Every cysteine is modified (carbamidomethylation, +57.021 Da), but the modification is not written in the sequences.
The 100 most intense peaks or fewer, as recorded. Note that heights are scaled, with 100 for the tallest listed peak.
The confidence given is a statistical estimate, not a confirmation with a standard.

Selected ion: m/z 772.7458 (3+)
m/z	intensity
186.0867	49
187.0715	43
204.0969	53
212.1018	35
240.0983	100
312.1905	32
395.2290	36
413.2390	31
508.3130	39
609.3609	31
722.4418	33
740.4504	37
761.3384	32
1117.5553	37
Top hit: TPLTITLPEAVAEHIAAQQQQG
Certainty: about even
Ions assigned: y2 204.0969, b3 312.1905, b4 413.2390, b7 740.4504, y2-H2O 186.0867, y2-NH3 187.0715, b4-H2O 395.2290, b5-H2O 508.3130, b6-H2O 609.3609, b7-H2O 722.4418

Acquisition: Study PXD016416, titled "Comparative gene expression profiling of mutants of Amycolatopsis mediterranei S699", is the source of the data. The sample was sourced from Amycolatopsis mediterranei S699. Proteolytic enzyme: trypsin. Acquired on Q Exactive.